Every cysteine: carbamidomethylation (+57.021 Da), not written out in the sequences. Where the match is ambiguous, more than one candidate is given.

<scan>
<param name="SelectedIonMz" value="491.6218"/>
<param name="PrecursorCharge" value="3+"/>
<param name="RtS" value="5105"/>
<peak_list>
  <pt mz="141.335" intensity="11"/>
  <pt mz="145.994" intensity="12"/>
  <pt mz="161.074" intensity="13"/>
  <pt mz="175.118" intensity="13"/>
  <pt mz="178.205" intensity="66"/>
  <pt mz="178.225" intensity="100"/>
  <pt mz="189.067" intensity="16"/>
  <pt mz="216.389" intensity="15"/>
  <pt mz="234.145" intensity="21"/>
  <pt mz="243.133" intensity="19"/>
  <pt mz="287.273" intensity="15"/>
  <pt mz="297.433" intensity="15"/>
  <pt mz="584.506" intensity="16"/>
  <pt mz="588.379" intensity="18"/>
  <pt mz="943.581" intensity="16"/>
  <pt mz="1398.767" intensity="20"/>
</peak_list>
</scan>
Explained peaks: y2 234.145 | y5 588.379 | y7 943.581 | b2 189.067 | a2 161.074
Candidates: {"GMLEVIK[+114.0429]LLQSK": "90%"}
Mods: a diglycine remnant of ubiquitin on K7
Calculated monoisotopic mass: 1471.8432 Da
Precursor error: +0.2 ppm
Bond coverage: 4 of 11
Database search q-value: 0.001
From protein: N-acylneuraminate-9-phosphatase (NANP, Q8TBE9)
Species: Homo sapiens
Measured neutral mass: 1471.844 Da
Stretches of unproven order: G1-M2, L3-V5, I6-K7, L8-Q10, S11-K12

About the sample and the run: The sample derives from Homo sapiens. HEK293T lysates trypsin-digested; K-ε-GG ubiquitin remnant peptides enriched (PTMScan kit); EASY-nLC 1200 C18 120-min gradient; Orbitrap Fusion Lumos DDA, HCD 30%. Sample conditions: strain: HEK293T; material: cells; genotype: mysterin RING finger mutant (H4014N) overexpression; extract: K-ε-GG ubiquitin remnant peptide enrichment. The enzyme used for digestion was trypsin. MS2 spectra: HCD, acquired on Orbitrap Fusion Lumos.